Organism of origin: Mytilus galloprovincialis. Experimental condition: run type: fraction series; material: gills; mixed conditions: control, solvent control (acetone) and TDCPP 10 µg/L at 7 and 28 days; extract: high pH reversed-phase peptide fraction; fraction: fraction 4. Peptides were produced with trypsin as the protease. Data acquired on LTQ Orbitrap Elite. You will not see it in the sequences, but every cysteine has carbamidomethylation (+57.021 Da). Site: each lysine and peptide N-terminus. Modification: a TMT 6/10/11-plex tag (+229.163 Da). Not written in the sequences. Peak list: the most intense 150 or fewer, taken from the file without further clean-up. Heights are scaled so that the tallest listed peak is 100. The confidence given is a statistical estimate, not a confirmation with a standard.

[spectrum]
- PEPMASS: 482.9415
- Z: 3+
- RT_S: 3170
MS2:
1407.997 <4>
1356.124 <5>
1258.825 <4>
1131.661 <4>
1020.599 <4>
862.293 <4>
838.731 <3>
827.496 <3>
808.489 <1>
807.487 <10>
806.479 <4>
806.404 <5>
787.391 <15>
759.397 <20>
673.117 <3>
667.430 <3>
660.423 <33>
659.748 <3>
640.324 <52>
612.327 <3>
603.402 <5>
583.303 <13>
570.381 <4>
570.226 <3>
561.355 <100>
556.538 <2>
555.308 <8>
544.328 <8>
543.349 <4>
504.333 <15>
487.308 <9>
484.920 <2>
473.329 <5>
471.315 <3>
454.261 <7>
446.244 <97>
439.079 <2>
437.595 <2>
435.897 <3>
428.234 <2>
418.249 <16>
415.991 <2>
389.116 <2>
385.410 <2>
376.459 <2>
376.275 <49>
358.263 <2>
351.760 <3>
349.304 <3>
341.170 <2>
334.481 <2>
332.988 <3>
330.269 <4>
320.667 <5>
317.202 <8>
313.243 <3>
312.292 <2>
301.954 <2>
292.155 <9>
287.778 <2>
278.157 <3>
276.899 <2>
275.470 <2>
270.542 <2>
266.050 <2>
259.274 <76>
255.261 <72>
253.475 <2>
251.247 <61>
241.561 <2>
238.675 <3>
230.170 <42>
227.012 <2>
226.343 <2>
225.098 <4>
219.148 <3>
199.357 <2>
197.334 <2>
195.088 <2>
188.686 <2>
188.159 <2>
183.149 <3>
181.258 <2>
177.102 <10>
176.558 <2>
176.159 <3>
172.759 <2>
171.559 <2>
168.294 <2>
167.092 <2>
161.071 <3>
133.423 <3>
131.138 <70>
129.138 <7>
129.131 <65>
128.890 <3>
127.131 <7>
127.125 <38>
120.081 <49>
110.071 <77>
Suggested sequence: SEHGFVGQK, secure
Mods: only the fixed ones
Molecular formula: C59[13C]8H105N15[15N]2O18
Matched intensity: 67%
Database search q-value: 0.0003
Measured neutral mass: 1445.803 Da
Residues whose order the peaks leave open: none
Peak annotations: 110.071 [immonium H]; 120.081 [immonium F]; 127.125 [tag reporter]; 127.131 [tag reporter]; 129.131 [tag reporter]; 129.138 [tag reporter]; 131.138 [tag reporter]; 167.092 [internal HG-CO]; 195.088 [internal HG]; 230.170 [whole tag]; 292.155 [b3++]; 317.202 [b1+]; 320.667 [b4++]; 358.263 [y1-H2O+]; 376.275 [y1+]; 418.249 [a2+]; 428.234 [b2-H2O+]; 446.244 [b2+]; 487.308 [y2-NH3+]; 504.333 [y2+]; 544.328 [y3-NH3+]; 555.308 [a3+]; 561.355 [y3+]; 583.303 [b3+]; 612.327 [a4+]; 640.324 [b4+]; 660.423 [y4+]; 759.397 [a5+]; 787.391 [b5+]; 807.487 [y5+]; 808.489 [y5+ M+1]